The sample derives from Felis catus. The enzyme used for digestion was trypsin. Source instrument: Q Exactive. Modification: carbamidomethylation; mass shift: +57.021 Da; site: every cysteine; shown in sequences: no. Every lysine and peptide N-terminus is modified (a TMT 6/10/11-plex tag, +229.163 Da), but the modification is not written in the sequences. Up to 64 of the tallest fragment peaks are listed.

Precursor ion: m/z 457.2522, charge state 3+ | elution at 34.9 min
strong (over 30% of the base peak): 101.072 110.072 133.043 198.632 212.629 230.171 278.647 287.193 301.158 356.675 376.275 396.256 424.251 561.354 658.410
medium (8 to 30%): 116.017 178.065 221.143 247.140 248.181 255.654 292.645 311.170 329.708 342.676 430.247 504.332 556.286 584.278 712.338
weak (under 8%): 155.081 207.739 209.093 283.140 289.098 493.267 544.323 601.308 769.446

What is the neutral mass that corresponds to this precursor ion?
Result 1368.735 Da; calc: (m/z − 1.00728) × 3.

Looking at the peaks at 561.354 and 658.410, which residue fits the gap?
For a gap of 97.056, the match is proline (P), with residue mass 97.053.

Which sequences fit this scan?
GHCQPGQK
ID confidence: almost certain
Lower-ranked matches: n/a

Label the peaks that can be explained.
imm Q	101.072
imm H	110.072
imm C(cam)	133.043
internal-PG	155.081
b2++	212.629
whole tag	230.171
internal-QPG	283.140
b1+	287.193
internal-CQ	289.098
b3++	292.645
y4++	329.708
b4++	356.675
y1+	376.275
a2+	396.256
b2+	424.251
y2+	504.332
y3-NH3+	544.323
a3+	556.286
y3+	561.354
b3+	584.278
y4+	658.410
b4+	712.338
y5-NH3+	769.446

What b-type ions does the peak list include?
b1, b2, b3 and b4.

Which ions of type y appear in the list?
y1, y2, y3 and y4.

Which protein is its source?
Complement component C6 (C6, A0ABI7YTL9), residues 769 to 776.